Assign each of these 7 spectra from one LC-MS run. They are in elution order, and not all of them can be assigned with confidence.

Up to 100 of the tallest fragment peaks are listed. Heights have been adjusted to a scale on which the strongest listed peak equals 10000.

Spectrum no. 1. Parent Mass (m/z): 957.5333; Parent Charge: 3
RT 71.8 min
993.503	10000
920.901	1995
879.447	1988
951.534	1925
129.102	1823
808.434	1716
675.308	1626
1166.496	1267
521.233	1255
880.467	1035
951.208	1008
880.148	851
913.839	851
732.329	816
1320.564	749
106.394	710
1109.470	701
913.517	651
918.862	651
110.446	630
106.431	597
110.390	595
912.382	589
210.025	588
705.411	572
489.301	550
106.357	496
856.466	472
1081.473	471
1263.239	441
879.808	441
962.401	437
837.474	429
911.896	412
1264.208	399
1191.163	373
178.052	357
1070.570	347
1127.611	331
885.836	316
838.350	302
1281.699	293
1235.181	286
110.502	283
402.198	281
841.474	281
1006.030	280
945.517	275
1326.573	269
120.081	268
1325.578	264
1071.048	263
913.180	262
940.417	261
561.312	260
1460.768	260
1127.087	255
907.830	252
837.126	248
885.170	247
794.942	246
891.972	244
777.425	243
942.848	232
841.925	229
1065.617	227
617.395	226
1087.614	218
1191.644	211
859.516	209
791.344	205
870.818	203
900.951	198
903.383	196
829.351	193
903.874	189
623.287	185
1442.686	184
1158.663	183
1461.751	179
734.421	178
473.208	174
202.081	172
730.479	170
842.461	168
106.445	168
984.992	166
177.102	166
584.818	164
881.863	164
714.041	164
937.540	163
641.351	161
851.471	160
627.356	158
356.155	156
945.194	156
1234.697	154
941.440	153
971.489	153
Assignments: 489.301: y5; 617.395: y6 +K; 730.479: y7 +L; 859.516: y8 +E; 1087.614: y10 +EV; 1158.663: y11 +A; 1460.768: y15; 794.942: y16++ +K; 851.471: y17++ +I; 1234.697: y24++; 1263.239: y25++ +G; 885.170: y26+++ +K; 402.198: b4; 584.818: b11++; 1281.699: b12 +I; 641.351: b12++; 705.411: b13++ +K; 777.425: b15++ +GS; 856.466: b17++ +GT; 891.972: b18++ +A; 1006.030: b20++ +EV; 1070.570: b21++ +E; 1127.087: b22++ +L; 1191.163: b23++ +K; 879.447: b8-H2O; 880.467: b8-NH3; 951.208: precursor-H2O+++; 951.534: precursor-NH3+++
Assignment: DTKGPEIRTGLIKGSGTAEVELKKGATL with an M+1 precursor
Reliability: fairly confident, 90%
Modifications: none; Protein: Pyruvate kinase PKM (PKM, P14618); Location: 113-140

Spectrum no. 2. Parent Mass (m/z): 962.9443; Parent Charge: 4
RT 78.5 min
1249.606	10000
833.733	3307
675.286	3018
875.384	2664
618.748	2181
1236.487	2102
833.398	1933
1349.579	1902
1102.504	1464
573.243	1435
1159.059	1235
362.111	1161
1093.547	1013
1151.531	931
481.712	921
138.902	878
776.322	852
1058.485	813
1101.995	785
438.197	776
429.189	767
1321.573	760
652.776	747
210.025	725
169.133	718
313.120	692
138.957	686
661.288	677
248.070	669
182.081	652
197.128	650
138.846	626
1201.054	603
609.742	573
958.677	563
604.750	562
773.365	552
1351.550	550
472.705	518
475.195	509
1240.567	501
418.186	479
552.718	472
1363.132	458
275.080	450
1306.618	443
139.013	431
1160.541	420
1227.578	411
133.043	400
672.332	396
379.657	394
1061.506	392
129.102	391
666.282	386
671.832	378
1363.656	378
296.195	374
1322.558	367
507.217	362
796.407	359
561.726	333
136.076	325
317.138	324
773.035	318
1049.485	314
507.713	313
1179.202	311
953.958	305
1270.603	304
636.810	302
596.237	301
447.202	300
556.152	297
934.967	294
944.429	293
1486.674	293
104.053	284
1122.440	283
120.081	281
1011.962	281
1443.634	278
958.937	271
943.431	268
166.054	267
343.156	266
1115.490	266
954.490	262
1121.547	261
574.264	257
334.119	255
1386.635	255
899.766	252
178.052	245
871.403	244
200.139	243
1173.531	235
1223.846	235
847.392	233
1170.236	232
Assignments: 182.081: y1 +Y; 313.120: y2 +M; 1270.603: y11; 1058.485: y18++; 1101.995: y19++ +S; 1151.531: y20++ +V; 1201.054: y21++ +V; 1249.606: y22++ +P; 833.398: y22+++; 1486.674: y26++; 317.138: b2 +C(cam)R; 418.186: b3 +T; 776.322: b6 +PC(cam)T; 875.384: b7 +V; 438.197: b7++; 481.712: b8++ +S; 1122.440: b9 +C(cam); 561.726: b9++; 1236.487: b10 +N; 618.748: b10++; 1349.579: b11 +I; 675.286: b11++; 1049.485: y18-H2O++; 379.657: b6-H2O++; 429.189: b7-H2O++; 472.705: b8-H2O++; 552.718: b9-H2O++; 609.742: b10-H2O++; 666.282: b11-H2O++; 133.043: a1; 847.392: a7; 1321.573: a11; 169.133: PV-CO internal; 197.128: PV internal; 248.070: SC(cam) internal; 275.080: C(cam)N internal; 296.195: PVV internal; 362.111: SC(cam)N internal; 475.195: SC(cam)NI internal; 104.053: imm. M; 136.076: imm. Y; 833.733: y22+++ 13C; 1102.504: y19++ 13C
Assignment: C(cam)RTPC(cam)TVSC(cam)NIPVVSGKEC(cam)EEIIRKGGETSEMY with an M+2 precursor
Reliability: fairly confident, 90%
Modifications: carbamidomethylation on C1, carbamidomethylation on C5, carbamidomethylation on C9 and carbamidomethylation on C19; Protein: Fibrinogen beta chain (FGB, P02675); Location: 223-255

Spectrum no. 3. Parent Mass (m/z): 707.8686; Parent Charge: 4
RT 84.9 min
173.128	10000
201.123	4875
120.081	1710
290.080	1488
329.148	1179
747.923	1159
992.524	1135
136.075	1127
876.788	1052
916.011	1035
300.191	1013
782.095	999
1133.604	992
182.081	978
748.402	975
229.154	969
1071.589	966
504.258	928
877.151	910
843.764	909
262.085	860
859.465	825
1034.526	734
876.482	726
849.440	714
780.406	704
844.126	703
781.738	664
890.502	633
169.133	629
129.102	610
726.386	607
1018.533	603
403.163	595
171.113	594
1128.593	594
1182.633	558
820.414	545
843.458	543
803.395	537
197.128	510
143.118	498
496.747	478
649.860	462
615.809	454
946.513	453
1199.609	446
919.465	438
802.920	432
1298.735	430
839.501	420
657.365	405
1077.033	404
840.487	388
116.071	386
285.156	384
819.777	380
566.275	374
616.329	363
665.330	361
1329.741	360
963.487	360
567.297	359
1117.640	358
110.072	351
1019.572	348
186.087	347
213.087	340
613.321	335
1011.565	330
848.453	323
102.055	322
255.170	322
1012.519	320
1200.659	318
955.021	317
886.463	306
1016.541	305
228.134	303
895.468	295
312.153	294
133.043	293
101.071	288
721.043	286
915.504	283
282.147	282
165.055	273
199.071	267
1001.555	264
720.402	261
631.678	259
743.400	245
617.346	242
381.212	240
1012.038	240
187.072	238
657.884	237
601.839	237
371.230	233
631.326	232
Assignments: 182.081: y1 +Y; 329.148: y2 +F; 1199.609: y10; 781.738: y21+++; 201.123: b2 +SL; 300.191: b3 +V; 371.230: b4 +A; 173.128: a2; 285.156: VAN internal; 312.153: VDP internal; 101.071: imm. Q; 102.055: imm. E; 110.072: imm. H; 120.081: imm. F; 136.075: imm. Y
Assignment: SLVANPSHLEAVDPVVQGKTKAEQFY with an M+1 precursor
Reliability: tentative, 40%
Other contenders: SLVAN(deam)PSHLEAVDPVVQGKTKAEQFY (doubtful, 20%)

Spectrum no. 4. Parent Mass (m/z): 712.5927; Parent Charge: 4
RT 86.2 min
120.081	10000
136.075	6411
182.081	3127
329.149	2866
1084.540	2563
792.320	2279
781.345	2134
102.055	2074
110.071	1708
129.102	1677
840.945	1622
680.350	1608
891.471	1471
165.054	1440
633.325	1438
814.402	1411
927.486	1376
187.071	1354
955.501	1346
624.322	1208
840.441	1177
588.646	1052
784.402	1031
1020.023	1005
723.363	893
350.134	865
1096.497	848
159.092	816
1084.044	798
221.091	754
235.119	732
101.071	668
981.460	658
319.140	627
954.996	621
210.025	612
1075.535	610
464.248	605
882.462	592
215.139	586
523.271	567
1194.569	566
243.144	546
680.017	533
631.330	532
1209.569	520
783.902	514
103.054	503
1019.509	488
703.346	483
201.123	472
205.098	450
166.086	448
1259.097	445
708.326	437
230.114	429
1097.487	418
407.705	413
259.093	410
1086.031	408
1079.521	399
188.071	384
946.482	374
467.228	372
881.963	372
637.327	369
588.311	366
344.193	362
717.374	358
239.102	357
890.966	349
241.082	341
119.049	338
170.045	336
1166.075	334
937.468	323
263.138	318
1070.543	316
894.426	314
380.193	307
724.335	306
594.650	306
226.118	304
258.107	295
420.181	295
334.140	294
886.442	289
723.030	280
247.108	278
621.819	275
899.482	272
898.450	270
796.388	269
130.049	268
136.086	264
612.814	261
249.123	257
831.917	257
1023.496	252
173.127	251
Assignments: 182.081: y1 +Y; 329.149: y2 +F; 243.144: b2 +NK; 344.193: b3 +T; 783.902: b13++; 840.441: b14++ +I; 890.966: b15++ +T; 954.996: b16++ +Q; 1019.509: b17++ +E; 680.017: b17+++; 1084.044: b18++ +E; 723.030: b18+++; 796.388: b20+++ +YG; 226.118: b2-NH3; 717.374: b12-H2O++; 881.963: b15-H2O++; 882.462: b15-NH3++; 946.482: b16-NH3++; 1075.535: b18-NH3++; 334.140: GEF internal; 350.134: EYG internal; 101.071: imm. Q; 102.055: imm. E; 120.081: imm. F; 136.075: imm. Y; 159.092: imm. W; 680.350: b17+++ 13C; 723.363: b18+++ 13C; 784.402: b13++ 13C; 840.945: b14++ 13C; 891.471: b15++ 13C; 955.501: b16++ 13C; 1084.540: b18++ 13C
Assignment: NKTKPIWTRNPDDITQEEYGEFY with an M+3 precursor
Reliability: fairly confident, 95%
Modifications: none; Protein: Heat shock protein HSP 90-beta (HSP90AB1, P08238); Location: 283-305

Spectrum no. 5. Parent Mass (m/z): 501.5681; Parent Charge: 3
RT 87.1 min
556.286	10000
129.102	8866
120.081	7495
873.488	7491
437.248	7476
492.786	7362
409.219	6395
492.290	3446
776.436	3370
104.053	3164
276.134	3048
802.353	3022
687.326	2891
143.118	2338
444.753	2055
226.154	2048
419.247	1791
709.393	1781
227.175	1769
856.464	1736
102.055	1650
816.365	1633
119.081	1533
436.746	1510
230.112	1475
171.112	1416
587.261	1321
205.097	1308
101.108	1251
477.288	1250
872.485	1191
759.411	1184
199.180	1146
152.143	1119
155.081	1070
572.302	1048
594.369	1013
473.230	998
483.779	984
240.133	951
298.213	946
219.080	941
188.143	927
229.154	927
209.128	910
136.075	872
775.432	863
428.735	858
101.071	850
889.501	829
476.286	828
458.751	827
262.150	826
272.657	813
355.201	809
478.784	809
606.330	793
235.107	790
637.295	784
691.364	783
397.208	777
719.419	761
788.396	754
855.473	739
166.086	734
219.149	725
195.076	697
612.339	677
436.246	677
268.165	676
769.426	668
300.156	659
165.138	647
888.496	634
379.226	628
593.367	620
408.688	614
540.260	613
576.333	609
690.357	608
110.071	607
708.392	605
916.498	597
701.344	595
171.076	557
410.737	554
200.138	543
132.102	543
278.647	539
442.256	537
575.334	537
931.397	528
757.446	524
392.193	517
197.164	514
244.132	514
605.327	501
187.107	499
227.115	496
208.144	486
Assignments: 166.086: y1 +F; 409.219: y3 +SR; 556.286: y4 +F; 278.647: y4++; 687.326: y5 +M; 802.353: y6 +D; 931.397: y7 +E; 637.295: y10++ +KDV; 230.112: b2 +TQ; 473.230: b4 +KD; 572.302: b5 +V; 701.344: b6 +E; 816.365: b7 +D; 408.688: b7++; 392.193: y3-NH3; 101.071: imm. Q; 101.108: imm. K; 102.055: imm. E; 104.053: imm. M; 120.081: imm. F
Assignment: TQKDVEDMFSRF
Reliability: confident, 99%
Modifications: none; Protein: ELAV-like protein 1 (ELAVL1, Q15717); Location: 118-129

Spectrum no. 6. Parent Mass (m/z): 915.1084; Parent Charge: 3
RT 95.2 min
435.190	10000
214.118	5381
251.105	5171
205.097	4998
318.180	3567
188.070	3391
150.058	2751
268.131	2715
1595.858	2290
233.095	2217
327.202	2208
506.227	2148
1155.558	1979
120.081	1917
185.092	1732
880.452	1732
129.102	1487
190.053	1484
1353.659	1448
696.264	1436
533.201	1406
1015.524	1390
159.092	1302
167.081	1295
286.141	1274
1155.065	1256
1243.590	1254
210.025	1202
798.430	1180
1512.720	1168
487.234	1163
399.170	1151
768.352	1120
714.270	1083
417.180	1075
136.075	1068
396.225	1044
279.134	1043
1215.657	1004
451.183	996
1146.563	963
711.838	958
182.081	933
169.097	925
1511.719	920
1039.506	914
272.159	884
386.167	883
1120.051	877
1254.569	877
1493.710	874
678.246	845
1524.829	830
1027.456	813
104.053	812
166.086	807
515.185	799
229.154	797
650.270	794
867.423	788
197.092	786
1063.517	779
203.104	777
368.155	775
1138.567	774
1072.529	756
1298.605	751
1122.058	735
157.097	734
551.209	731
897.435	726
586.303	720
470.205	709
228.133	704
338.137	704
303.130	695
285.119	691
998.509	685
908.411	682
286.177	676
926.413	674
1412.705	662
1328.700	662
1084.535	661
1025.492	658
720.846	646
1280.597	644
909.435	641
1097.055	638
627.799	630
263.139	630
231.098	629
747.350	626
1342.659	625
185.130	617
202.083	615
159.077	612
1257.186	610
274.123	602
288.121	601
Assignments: 150.058: y1 +M; 251.105: y2 +T; 338.137: y3 +S; 435.190: y4 +P; 506.227: y5 +A; 1015.524: y19++; 1097.055: y20++ +Y; 202.083: b3 +SGG; 303.130: b4 +T; 551.209: b6 +TM(ox); 714.270: b7 +Y; 1155.065: b22++; 233.095: y2-H2O; 417.180: y4-H2O; 285.119: b4-H2O; 386.167: b5-H2O; 533.201: b6-H2O; 696.264: b7-H2O; 909.435: precursor-NH3+++; 268.131: PST-H2O internal; 286.141: PST internal; 286.177: ITA internal; 104.053: imm. M; 136.075: imm. Y; 1155.558: b22++ 13C
Assignment: SGGTTM(ox)YPGIADRMQKEITALAPSTM
Reliability: fairly confident, 90%
Modifications: oxidation on M6

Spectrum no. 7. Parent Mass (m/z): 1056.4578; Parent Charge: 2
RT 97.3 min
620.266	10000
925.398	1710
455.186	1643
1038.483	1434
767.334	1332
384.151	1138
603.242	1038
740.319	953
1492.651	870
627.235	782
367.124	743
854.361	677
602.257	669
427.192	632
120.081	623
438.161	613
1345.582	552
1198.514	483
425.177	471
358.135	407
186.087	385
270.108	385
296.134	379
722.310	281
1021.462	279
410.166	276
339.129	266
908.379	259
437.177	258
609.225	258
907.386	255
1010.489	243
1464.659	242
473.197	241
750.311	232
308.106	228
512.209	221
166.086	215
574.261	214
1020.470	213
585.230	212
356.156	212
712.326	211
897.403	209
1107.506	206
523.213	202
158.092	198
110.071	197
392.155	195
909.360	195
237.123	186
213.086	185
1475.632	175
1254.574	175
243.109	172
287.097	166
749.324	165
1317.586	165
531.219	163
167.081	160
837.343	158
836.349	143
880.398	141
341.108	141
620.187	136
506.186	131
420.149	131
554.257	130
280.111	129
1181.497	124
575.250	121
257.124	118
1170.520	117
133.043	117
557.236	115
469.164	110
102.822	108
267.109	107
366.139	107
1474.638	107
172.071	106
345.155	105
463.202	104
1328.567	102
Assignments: 166.086: y1 +F; 237.123: y2 +A; 523.213: y5 +N(deam)GN; 620.266: y6 +P; 767.334: y7 +F; 296.134: b3 +TGH; 425.177: b4 +E; 512.209: b5 +S; 627.235: b6 +D; 740.319: b7 +I; 854.361: b8 +N; 925.398: b9 +A; 463.202: b9++; 1038.483: b10 +I; 1198.514: b11 +C(cam); 1345.582: b12 +F; 1492.651: b13 +F; 506.186: y5-NH3; 603.242: y6-NH3; 750.311: y7-NH3; 609.225: b6-H2O; 722.310: b7-H2O; 836.349: b8-H2O; 837.343: b8-NH3; 907.386: b9-H2O; 908.379: b9-NH3; 1020.470: b10-H2O; 1021.462: b10-NH3; 1181.497: b11-NH3; 1474.638: b13-H2O; 1475.632: b13-NH3; 712.326: a7; 897.403: a9; 1010.489: a10; 1170.520: a11; 1317.586: a12; 1464.659: a13; 158.092: NA-CO internal; 172.071: GN internal; 186.087: NA internal; 213.086: PN(deam) internal; 243.109: GNA internal; 267.109: HE internal; 270.108: PN(deam)G internal; 280.111: C(cam)F-CO internal; 287.097: N(deam)GN internal; 308.106: C(cam)F internal; 345.155: AIC(cam) internal; 358.135: N(deam)GNA internal; 384.151: PN(deam)GN internal; 455.186: PN(deam)GNA internal; 469.164: HESD internal; 110.071: imm. H; 120.081: imm. F; 133.043: imm. C(cam)
Assignment: TGHESDINAIC(cam)FFPN(deam)GNAF
Reliability: tentative, 55%
Other contenders: TGHESDINAIC(cam)FFPNGN(deam)AF (tentative, 40%)
These differ only in where the modification sits.
Protein: Guanine nucleotide-binding protein G(I)/G(S)/G(T) subunit beta-1 (GNB1, P62873); Location: 223-241

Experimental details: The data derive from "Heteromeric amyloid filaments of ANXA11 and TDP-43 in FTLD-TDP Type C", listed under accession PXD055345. Origin (species): Homo sapiens. Enzyme: chymotrypsin. MS instrument: Q Exactive Plus | fragmentation: HCD.